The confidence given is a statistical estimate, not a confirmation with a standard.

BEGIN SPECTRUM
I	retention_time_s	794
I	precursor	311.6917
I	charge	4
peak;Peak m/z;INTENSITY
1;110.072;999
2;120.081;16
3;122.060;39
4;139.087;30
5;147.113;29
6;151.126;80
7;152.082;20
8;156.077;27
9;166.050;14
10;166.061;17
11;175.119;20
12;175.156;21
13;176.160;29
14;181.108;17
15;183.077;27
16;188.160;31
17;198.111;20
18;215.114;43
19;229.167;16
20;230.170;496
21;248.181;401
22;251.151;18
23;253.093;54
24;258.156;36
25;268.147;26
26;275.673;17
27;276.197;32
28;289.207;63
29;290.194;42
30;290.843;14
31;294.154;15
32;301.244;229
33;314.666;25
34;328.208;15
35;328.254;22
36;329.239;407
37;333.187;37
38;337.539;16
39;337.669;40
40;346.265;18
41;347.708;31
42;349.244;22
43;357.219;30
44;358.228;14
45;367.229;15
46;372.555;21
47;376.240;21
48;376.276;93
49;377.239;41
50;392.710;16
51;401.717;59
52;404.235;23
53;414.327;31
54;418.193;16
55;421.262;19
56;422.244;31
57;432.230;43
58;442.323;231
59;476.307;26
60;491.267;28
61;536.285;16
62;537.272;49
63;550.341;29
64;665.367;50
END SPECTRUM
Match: (+229.16)-VLHDSSK(+229.16)
Confidence: 98%
Mods: a TMT 6/10/11-plex tag on the N-terminus and a TMT 6/10/11-plex tag on K7 | Chemical formula: C49[13C]8H96N12[15N]2O16 | Monoisotopic mass: 1242.7338 Da | Precursor error: +3.1 ppm | Matched intensity: 64% | Bonds covered: 5 of 6 | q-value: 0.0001
Fragment matches: y_1+ +K(+229.16) at 376.276 | y_3+ +SS at 550.341 | y_3++ at 275.673 | y_4+ +D at 665.367 | y_4++ at 333.187 | y_5++ +H at 401.717 | y_5+++ at 268.147 | b_1+ +(+229.16)-V at 329.239 | b_2+ +L at 442.323 | b_3++ +H at 290.194 | b_4++ +D at 347.708 | y_5-H2O++ at 392.710 | a_1+ at 301.244 | a_2+ at 414.327 | int(LH) at 251.151 | int(HD) at 253.093 | imm H at 110.072 | cleaved tag at 230.170

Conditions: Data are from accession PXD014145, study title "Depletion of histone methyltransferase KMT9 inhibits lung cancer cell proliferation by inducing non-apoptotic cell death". The specimen is from Homo sapiens. Recorded for this sample: strain: A549; material: cells; time: 3 days after transfection; medium: DMEM with 10% fetal calf serum; mixed conditions: siControl and siKMT9alpha knock-down, 4 replicates each. The proteins underwent trypsin digestion. MS2 spectra: HCD, acquired on Q Exactive.